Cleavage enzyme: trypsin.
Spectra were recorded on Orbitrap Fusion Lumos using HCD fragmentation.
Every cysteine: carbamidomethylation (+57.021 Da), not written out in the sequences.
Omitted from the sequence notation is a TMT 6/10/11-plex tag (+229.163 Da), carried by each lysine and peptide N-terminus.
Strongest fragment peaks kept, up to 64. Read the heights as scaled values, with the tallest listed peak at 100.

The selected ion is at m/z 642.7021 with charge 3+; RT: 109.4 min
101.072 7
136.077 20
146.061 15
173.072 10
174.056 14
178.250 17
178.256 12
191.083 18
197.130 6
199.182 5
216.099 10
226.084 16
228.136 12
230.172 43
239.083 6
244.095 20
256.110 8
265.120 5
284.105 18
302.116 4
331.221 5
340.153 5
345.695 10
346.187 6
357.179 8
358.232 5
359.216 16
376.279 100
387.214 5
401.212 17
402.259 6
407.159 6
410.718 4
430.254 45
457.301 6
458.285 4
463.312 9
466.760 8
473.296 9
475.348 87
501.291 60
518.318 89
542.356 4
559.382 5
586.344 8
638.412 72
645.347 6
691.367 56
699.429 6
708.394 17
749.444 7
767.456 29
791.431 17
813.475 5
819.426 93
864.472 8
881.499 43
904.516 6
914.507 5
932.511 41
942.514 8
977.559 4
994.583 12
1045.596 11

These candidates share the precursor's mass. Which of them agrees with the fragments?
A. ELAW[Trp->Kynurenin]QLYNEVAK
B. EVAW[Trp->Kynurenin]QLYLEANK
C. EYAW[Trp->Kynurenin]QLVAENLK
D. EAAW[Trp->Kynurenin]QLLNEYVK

Answer: D

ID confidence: 0.90
Annotated peaks:
376.279,y1
475.348,y2
638.412,y3
767.456,y4
881.499,y5
994.583,y6
359.216,b1
430.254,b2
501.291,b3
691.367,b4
819.426,b5
932.511,b6
1045.596,b7
749.444,y4-H2O
864.472,y5-NH3
977.559,y6-NH3
914.507,b6-H2O
331.221,a1
402.259,a2
473.296,a3
791.431,a5
904.516,a6
216.099,int(NE-CO)
226.084,int(NE-H2O)
228.136,int(LN)
244.095,int(NE)
357.179,int(LNE)
407.159,int(NEY)
101.072,imm Q
136.077,imm Y
230.172,intact tag